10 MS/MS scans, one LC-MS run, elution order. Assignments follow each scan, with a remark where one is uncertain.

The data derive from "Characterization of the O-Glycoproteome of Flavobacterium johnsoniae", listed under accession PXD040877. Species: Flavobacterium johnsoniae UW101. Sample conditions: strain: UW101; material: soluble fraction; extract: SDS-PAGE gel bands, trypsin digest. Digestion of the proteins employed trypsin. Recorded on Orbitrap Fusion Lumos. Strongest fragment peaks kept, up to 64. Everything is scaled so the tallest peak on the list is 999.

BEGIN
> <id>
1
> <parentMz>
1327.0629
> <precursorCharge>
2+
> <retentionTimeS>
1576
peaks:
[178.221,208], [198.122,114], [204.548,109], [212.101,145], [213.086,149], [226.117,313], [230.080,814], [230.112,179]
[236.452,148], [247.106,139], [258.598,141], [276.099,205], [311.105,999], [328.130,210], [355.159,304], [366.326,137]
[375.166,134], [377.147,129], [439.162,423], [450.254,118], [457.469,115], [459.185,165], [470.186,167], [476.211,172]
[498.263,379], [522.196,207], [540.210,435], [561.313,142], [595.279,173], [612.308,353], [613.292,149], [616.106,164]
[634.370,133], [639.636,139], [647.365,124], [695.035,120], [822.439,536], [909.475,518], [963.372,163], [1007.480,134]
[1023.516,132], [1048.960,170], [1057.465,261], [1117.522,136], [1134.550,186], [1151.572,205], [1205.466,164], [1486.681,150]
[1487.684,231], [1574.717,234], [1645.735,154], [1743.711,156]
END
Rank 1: YM(+15.99)QTPQEN(+0.98)ASGYDQNSPINHVDK
Probability: 50%
Close rivals: YM(+15.99)QTPQ(+0.98)ENASGYDQNSPINHVDK, probability 10%; none of these, probability 40%
The doubt is over which residue is modified.
Observed mass: 2652.111 Da
Matched peaks (best match): 198.122 [int PQ-CO], 212.101 [int QT-H2O], 226.117 [int PQ], 230.112 [int QT], 247.106 [b2-CH4SO], 276.099 [int M(+15.99)Q], 311.105 [b2], 355.159 [int PQE], 375.166 [b3-CH4SO], 377.147 [int M(+15.99)QT], 439.162 [b3], 470.186 [int PQEN(+0.98)], 476.211 [b4-CH4SO], 498.263 [y4], 522.196 [b4-H2O], 540.210 [b4], 561.313 [int PINHV], 595.279 [y5-NH3], 612.308 [y5], 822.439 [y7], 909.475 [y8], 1023.516 [y9], 1048.960 [y19-NH3++], 1057.465 [y19++], 1134.550 [y10-NH3], 1151.572 [y10], 1486.681 [y13], 1487.684 [y13 isotope]

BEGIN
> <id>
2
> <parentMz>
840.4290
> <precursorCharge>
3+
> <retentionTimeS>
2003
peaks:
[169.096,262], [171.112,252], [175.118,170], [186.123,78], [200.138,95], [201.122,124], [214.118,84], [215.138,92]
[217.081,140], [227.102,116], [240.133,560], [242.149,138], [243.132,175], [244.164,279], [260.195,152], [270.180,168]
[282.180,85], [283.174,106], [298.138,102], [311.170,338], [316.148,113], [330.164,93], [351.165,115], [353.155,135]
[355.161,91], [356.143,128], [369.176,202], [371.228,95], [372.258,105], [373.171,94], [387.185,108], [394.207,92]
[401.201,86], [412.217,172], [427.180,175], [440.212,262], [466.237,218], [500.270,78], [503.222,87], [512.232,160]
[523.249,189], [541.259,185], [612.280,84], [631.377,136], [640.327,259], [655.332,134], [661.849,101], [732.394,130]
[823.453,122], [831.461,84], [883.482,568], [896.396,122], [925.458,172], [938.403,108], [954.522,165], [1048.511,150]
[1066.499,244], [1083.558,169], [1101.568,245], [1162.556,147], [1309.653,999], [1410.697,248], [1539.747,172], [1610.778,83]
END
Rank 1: GLVTDLAPAAAETPEEAPAAE(+14.02)EKPK
Probability: 45%
Close rivals: GLVTDLAPAAAETPEEAPAAEE(+14.02)KPK, probability 45%; none of these, probability 10%
The doubt is over which residue is modified.
Observed mass: 2518.265 Da
Matched peaks (best match): 171.112 [b2], 214.118 [int AAA], 240.133 [int APA], 242.149 [y4-H2O++], 244.164 [y2], 270.180 [b3], 282.180 [int LAP], 298.138 [int EAP], 311.170 [int APAA], 316.148 [int VTD], 330.164 [int TDL], 356.143 [int PEE], 369.176 [int EAPA], 371.228 [b4], 372.258 [y3], 373.171 [int AAET], 401.201 [int E(+14.02)EK], 427.180 [int PEEA], 440.212 [int PAAAE], 512.232 [int PAAE(+14.02)E], 541.259 [int PAAAET], 640.327 [int PAAE(+14.02)EK], 655.332 [y12++], 883.482 [y8], 925.458 [y18++], 954.522 [y9], 1083.558 [y10], 1309.653 [y12], 1410.697 [y13], 1539.747 [y14], 1610.778 [y15]

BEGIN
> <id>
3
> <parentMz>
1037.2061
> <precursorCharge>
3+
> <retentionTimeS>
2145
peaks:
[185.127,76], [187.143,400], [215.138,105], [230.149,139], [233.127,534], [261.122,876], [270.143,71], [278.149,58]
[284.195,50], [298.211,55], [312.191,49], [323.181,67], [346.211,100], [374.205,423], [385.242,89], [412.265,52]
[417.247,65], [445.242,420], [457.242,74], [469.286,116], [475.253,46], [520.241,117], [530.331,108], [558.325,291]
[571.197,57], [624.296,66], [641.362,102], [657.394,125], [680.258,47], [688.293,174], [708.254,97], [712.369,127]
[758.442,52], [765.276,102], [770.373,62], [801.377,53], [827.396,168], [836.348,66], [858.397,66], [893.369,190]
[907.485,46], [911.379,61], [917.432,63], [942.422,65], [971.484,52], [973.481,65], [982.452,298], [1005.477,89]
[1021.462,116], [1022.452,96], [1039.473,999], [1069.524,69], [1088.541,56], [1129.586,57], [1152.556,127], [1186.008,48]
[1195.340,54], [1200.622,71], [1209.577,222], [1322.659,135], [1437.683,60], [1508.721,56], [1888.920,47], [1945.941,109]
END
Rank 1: TLPYIALVTKPGVTM(+15.99)ADLGIPDDNEHK(+57.02)K
Probability: 30%
Close rivals: TLPYIALVTKPGVTM(+15.99)ADLGIPDDNEH(+57.02)KK, probability 30%; TLPYIALVTKP(+15.99)GVTMADLGIPDDNEH(+57.02)KK, probability 10%; none of these, probability 30%
The doubt is over which residue is modified.
Observed mass: 3108.596 Da
Matched peaks (best match): 187.143 [a2], 215.138 [b2], 284.195 [a3], 298.211 [int IAL], 312.191 [b3], 374.205 [int LPY], 385.242 [int ALVT], 445.242 [int PYIA], 457.242 [b4-H2O], 469.286 [y3], 475.253 [b4], 520.241 [y8++], 558.325 [int PYIAL], 571.197 [int PDDNE], 641.362 [b6-H2O], 657.394 [int PYIALV], 708.254 [int PDDNEH], 712.369 [y5], 827.396 [y6], 942.422 [y7], 973.481 [y18-CH4SO++], 1005.477 [y18++], 1021.462 [y8-H2O], 1022.452 [y8-NH3], 1039.473 [y8], 1069.524 [y19++], 1152.556 [y9], 1209.577 [y10], 1322.659 [y11], 1437.683 [y12], 1508.721 [y13], 1945.941 [y18-CH4SO]

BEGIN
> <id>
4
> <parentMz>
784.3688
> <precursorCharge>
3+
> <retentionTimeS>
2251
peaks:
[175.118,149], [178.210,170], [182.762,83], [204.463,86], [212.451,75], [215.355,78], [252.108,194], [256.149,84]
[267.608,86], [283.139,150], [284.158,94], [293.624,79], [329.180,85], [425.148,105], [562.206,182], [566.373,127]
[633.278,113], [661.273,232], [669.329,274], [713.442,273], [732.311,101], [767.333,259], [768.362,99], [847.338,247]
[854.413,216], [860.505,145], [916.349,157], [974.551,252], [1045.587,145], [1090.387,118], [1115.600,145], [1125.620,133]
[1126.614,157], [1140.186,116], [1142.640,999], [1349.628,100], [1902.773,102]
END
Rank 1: HNM(+15.99)YVADC(+57.02)TTPANFFHLLR(+28.03)
Probability: 35%
Close rivals: none of these, probability 65%
Observed mass: 2350.085 Da
Matched peaks: 252.108 [b2], 283.139 [int PAN], 425.148 [int NM(+15.99)Y], 562.206 [b4], 566.373 [y4], 633.278 [a5], 661.273 [b5], 713.442 [y5], 732.311 [b6], 847.338 [b7], 860.505 [y6], 974.551 [y7], 1045.587 [y8], 1125.620 [y9-NH3], 1126.614 [y9-NH3 isotope], 1142.640 [y9]

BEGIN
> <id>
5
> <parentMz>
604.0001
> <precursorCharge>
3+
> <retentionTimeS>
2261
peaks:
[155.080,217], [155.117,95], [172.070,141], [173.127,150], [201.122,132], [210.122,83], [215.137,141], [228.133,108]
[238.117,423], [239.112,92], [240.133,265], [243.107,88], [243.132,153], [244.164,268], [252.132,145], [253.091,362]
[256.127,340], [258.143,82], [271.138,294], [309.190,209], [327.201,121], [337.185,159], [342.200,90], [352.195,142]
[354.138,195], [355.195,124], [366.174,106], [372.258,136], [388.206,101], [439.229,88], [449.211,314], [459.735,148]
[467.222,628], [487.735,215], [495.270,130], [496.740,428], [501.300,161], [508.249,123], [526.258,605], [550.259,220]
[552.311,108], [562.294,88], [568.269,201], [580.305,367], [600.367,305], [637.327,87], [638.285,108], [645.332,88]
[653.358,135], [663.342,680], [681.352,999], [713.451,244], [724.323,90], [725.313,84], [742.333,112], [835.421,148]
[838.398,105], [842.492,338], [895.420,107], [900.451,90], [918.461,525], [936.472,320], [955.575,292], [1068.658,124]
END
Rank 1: (+42.01)-LNQNTEIIELVEKPK
Probability: 30%
Close rivals: none of these, probability 70%
Observed mass: 1808.978 Da
Matched peaks: 244.164 [y2], 252.132 [b2-H2O], 372.258 [y3], 501.300 [y4], 600.367 [y5], 713.451 [y6], 724.323 [b6-H2O], 742.333 [b6], 842.492 [y7], 955.575 [y8], 1068.658 [y9]

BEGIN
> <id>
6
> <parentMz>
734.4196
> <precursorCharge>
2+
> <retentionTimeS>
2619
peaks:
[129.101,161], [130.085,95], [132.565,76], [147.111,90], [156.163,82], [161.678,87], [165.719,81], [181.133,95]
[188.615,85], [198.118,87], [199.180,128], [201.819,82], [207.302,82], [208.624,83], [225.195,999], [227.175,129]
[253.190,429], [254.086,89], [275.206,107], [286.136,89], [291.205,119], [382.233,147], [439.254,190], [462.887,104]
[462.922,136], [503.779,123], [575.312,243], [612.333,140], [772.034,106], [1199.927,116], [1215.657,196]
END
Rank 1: (+26.02)-LLEGIDLLANDKK
Probability: 85%
Close rivals: none of these, probability 15%
Modifications: an acetaldehyde adduct on the N-terminus
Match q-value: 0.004
Observed mass: 1466.825 Da
Order not fixed by the main ion series: L1-L2, I5-L8, A9-D11
Matched peaks: 129.101 [y1-H2O], 130.085 [y1-NH3], 147.111 [y1], 199.180 [int LL-CO], 225.195 [a2], 227.175 [int LL], 253.190 [b2], 275.206 [y2], 286.136 [int GID], 382.233 [b3], 439.254 [b4], 575.312 [y5], 1215.657 [y11]

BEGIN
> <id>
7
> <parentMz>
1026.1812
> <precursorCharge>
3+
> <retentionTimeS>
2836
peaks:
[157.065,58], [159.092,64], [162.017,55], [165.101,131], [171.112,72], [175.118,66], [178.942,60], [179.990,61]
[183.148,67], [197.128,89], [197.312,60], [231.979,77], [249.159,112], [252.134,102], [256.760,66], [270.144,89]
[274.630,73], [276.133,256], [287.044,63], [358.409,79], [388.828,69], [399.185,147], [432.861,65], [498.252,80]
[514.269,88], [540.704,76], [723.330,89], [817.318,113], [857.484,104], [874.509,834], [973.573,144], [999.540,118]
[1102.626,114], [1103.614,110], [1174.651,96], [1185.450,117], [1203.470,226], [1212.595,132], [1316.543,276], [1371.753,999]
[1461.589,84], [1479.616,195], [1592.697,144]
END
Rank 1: not identified
Observed mass: 3075.522 Da

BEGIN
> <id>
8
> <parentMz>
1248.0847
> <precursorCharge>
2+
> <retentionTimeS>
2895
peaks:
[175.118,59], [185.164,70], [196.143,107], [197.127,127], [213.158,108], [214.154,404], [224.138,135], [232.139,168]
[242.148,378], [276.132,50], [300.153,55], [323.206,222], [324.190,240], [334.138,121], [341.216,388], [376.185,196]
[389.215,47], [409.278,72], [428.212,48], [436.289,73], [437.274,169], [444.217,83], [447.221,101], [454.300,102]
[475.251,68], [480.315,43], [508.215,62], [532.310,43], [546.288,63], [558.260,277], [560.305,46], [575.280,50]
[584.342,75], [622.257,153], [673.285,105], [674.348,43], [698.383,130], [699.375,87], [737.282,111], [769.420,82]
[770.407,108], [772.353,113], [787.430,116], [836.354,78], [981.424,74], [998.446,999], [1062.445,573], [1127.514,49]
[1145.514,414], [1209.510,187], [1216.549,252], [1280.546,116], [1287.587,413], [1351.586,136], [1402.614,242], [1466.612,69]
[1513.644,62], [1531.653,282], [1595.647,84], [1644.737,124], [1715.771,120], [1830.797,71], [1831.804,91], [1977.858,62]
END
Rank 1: QIVLFDAIEDAAFPEVN(+0.98)NM(+15.99)EGR
Probability: 95%
Modifications: deamidation on N17 and oxidation on M19
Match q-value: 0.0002
Observed mass: 2494.155 Da
Order not fixed by the main ion series: Q1-I2, F5-A7, P14-E15, M19-E20
Matched peaks: 175.118 [y1], 185.164 [int IV-CO], 213.158 [int IV], 214.154 [a2], 224.138 [b2-H2O], 232.139 [y2], 242.148 [b2], 300.153 [int DAI], 323.206 [b3-H2O], 324.190 [b3-NH3], 334.138 [int FDA], 341.216 [b3], 376.185 [int LFD], 436.289 [b4-H2O], 437.274 [b4-NH3], 444.217 [y4-CH4SO], 447.221 [int LFDA], 454.300 [b4], 475.251 [int VLFD], 508.215 [y4], 558.260 [y5-CH4SO], 584.342 [b5-NH3], 622.257 [y5], 673.285 [y6-CH4SO], 698.383 [b6-H2O], 737.282 [y6], 769.420 [b7-H2O], 770.407 [b7-NH3], 772.353 [y7-CH4SO], 787.430 [b7], 836.354 [y7], 998.446 [y9-CH4SO], 1062.445 [y9], 1127.514 [y20++], 1145.514 [y10-CH4SO], 1209.510 [y10], 1216.549 [y11-CH4SO], 1280.546 [y11], 1287.587 [y12-CH4SO], 1351.586 [y12], 1402.614 [y13-CH4SO], 1466.612 [y13], 1531.653 [y14-CH4SO], 1595.647 [y14], 1644.737 [y15-CH4SO], 1715.771 [y16-CH4SO], 1830.797 [y17-CH4SO], 1831.804 [y17-CH4SO isotope], 1977.858 [y18-CH4SO]

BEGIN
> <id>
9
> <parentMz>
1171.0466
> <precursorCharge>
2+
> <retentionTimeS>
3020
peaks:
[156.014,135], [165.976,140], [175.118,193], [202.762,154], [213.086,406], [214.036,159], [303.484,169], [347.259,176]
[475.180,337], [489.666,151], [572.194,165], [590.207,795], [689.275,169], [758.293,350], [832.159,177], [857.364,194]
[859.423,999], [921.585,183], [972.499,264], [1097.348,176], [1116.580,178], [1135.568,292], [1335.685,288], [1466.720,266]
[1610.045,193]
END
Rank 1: (+26.02)-ADFDDVSVMSLYLPSGTNIDR
Probability: 90%
Modifications: an acetaldehyde adduct on the N-terminus
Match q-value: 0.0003
Observed mass: 2340.079 Da
Order not fixed by the main ion series: A1-D2, F3-D4, S7-V8, S10-L11, P14-D20
Matched peaks: 175.118 [y1], 213.086 [b2], 475.180 [b4], 572.194 [b5-H2O], 590.207 [b5], 689.275 [b6], 758.293 [b7-H2O], 857.364 [b8-H2O], 859.423 [y8], 972.499 [y9], 1135.568 [y10], 1335.685 [y12], 1466.720 [y13]

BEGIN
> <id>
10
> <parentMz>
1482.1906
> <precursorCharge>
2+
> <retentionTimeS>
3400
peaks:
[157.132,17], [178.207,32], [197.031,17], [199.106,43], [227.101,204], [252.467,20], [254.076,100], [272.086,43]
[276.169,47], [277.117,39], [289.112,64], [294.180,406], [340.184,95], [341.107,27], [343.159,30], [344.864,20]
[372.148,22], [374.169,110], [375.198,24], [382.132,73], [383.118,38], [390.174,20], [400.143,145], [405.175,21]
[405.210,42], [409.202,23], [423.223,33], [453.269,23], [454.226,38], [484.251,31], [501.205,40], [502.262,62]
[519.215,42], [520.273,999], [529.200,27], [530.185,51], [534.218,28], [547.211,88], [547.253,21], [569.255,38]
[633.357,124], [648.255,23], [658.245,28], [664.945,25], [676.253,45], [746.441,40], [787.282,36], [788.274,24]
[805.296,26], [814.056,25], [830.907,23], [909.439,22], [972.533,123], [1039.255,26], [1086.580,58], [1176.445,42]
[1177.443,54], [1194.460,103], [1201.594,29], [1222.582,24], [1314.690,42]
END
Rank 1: (+42.01)-NDQFEEQNFLNEVLDNPELIPEFK
Probability: 75%
Close rivals: none of these, probability 25%
Observed mass: 2962.367 Da
Matched peaks: 199.106 [int PE-CO], 227.101 [int PE], 254.076 [b2-H2O], 272.086 [b2], 276.169 [y2-H2O], 277.117 [int FE], 294.180 [y2], 340.184 [int PEL], 343.159 [int NEV], 372.148 [a3], 374.169 [int PEF], 375.198 [int NFL], 382.132 [b3-H2O], 383.118 [b3-NH3], 390.174 [int QNF], 400.143 [b3], 405.175 [int QFE], 405.210 [y3-H2O], 423.223 [y3], 453.269 [int PELI], 454.226 [int NPEL], 502.262 [y4-H2O], 519.215 [a4], 520.273 [y4], 529.200 [b4-H2O], 530.185 [b4-NH3], 534.218 [int QFEE], 547.211 [b4], 633.357 [y5], 648.255 [a5], 658.245 [b5-H2O], 676.253 [b5], 746.441 [y6], 787.282 [b6-H2O], 788.274 [b6-NH3], 805.296 [b6], 972.533 [y8], 1086.580 [y9], 1176.445 [b9-H2O], 1177.443 [b9-NH3], 1194.460 [b9], 1201.594 [y10], 1314.690 [y11]